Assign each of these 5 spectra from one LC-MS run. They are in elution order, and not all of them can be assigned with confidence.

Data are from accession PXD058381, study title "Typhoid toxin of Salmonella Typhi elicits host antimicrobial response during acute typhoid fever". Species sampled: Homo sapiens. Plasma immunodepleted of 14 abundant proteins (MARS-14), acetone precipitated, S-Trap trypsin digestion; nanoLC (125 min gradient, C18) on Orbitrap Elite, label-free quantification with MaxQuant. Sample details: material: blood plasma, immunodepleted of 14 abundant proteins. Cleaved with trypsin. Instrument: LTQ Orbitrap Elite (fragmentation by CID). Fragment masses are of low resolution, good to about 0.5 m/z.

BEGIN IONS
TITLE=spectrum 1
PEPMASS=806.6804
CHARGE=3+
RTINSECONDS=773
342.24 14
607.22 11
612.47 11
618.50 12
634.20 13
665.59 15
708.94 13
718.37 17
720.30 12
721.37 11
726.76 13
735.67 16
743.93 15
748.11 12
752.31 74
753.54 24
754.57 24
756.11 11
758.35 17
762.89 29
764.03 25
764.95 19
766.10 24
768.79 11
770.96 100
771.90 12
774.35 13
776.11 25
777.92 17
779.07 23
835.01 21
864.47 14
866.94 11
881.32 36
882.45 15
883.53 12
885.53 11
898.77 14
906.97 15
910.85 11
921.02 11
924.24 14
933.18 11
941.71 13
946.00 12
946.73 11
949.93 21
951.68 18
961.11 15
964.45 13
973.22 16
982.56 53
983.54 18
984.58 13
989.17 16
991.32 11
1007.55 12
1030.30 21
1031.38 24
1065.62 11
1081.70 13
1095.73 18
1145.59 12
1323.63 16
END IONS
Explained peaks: y5 at 665.59, y6 +S at 752.31, y7 +E at 881.32, y8 +T at 982.56, y9 +L at 1095.73, y13^2+ at 777.92, y16^2+ +SKE at 949.93, y17^2+ +C(+57.02) at 1030.30, b5 at 607.22, b7 +KE at 864.47, b8 +S at 951.68, b9 +N at 1065.62, b11 +EE at 1323.63, b3-H2O at 342.24, b6-NH3 at 718.37, y7 isotope at 882.45, y8 isotope at 983.54
Putative peptide: (+27.99)-ETTC(+57.02)SKESNEELTESC(+57.02)ETKK (85%)
Theoretical neutral mass: 2417.0210 Da | Share of listed intensity explained: 33% | Bonds covered: 11 of 19

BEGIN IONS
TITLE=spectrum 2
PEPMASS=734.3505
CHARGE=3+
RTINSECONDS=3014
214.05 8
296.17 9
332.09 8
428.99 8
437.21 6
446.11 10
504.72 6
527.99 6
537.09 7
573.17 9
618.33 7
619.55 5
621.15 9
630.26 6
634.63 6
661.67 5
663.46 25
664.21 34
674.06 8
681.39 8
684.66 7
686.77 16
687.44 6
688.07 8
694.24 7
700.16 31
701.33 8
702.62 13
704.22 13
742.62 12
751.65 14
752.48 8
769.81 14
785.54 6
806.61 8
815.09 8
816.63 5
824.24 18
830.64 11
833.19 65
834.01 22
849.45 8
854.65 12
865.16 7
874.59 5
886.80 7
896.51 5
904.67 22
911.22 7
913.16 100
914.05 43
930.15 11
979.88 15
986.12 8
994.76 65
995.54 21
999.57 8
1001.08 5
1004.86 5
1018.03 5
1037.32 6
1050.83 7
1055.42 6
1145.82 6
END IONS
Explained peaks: y7 at 816.63, y10^2+ +EKA at 573.17, y11^2+ +D at 630.26, y12^2+ +L at 686.77, y13^2+ +E at 751.65, y14^2+ +Y at 833.19, y15^2+ +C(+57.02) at 913.16, y16^2+ +Y at 994.76, y16^3+ at 663.46, b2 +(+27.99)-GQ at 214.05, b4 +YC(+57.02) at 537.09, b5 +Y at 700.16, b16^2+ at 979.88, y4-H2O at 446.11, y13-H2O^2+ or b12^2+ at 742.62, b5 isotope at 701.33
Putative peptide: (+27.99)-GQYC(+57.02)YELDEKAVRPGYPK (80%)

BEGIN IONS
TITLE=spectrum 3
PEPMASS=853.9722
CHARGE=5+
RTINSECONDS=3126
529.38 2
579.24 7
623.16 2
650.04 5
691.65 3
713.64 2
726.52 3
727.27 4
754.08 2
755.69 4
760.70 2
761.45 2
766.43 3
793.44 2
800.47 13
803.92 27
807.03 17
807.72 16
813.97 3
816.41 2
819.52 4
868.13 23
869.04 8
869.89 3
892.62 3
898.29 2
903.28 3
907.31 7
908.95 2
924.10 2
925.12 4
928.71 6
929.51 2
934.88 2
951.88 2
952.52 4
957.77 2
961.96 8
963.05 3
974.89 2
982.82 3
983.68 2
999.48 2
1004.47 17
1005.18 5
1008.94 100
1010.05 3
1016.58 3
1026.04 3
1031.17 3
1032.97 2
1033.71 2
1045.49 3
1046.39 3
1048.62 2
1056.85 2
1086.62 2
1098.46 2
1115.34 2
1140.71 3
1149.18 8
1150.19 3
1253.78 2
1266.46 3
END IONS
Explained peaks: y14^2+ at 868.13, b18^2+ at 1045.49, b21-H2O^3+ at 800.47
Putative peptide: FSPATHPSEGLEENYC(+57.02)RNPDN(+0.98)DPQGPWC(+57.02)YTTDPEKR (40%) or FSPATHPSEGLEENYC(+57.02)RNPDNDPQGPWC(+57.02)YTTDPEKR with an M+1 precursor (15%) or FSPATHPSEGLEENYC(+57.02)RN(+0.98)PDNDPQGPWC(+57.02)YTTDPEKR (10%) or FSPATHPSEGLEEN(+0.98)YC(+57.02)RNPDNDPQGPWC(+57.02)YTTDPEKR (10%)

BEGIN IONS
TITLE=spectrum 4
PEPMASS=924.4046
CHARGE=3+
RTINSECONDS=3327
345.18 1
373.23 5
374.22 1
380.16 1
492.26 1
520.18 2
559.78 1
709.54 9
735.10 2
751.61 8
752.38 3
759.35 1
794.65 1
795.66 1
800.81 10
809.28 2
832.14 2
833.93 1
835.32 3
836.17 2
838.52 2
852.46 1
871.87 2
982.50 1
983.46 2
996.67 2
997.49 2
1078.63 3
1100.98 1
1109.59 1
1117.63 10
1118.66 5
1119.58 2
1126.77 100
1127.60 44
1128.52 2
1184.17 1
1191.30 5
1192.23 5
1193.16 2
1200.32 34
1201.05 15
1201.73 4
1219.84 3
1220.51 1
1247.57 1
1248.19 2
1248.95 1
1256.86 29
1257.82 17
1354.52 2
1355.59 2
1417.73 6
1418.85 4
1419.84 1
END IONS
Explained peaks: y11 at 1417.73, y11^2+ at 709.54, y17^2+ at 996.67, y19^2+ +PY at 1126.77, y19^3+ at 751.61, y20^2+ +F at 1200.32, y20^3+ at 800.81, y21^2+ +L at 1256.86, b3 +C(+57.02)VL at 373.23, b4 +F at 520.18, y19-H2O^2+ at 1117.63, y20-H2O^2+ at 1191.30, b3 isotope at 374.22, y11 isotope at 1418.85
Putative peptide: C(+57.02)VLFPYGGC(+57.02)QGN(+0.98)GNKFYSEKEC(+57.02)R (35%)

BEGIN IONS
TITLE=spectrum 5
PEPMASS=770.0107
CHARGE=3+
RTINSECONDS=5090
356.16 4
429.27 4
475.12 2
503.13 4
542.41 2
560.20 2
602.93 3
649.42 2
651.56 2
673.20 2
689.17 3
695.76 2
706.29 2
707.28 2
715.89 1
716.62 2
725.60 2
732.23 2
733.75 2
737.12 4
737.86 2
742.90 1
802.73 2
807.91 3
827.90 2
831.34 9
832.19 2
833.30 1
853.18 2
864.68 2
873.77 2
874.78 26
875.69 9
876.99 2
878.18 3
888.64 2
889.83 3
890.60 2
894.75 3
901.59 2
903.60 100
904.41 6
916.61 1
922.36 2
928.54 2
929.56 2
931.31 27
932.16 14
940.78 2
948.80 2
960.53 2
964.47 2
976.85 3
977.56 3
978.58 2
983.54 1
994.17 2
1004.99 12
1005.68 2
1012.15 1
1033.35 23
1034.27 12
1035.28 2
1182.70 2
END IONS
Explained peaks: y16^2+ at 903.60, y17^2+ +F at 976.85, y18^2+ +L at 1033.35, b3 +C(+39.99)VL at 356.16, b4 +F at 503.13
Putative peptide: C(+39.99)VLFPYGGC(+57.02)QGNGNKFYSEK (40%)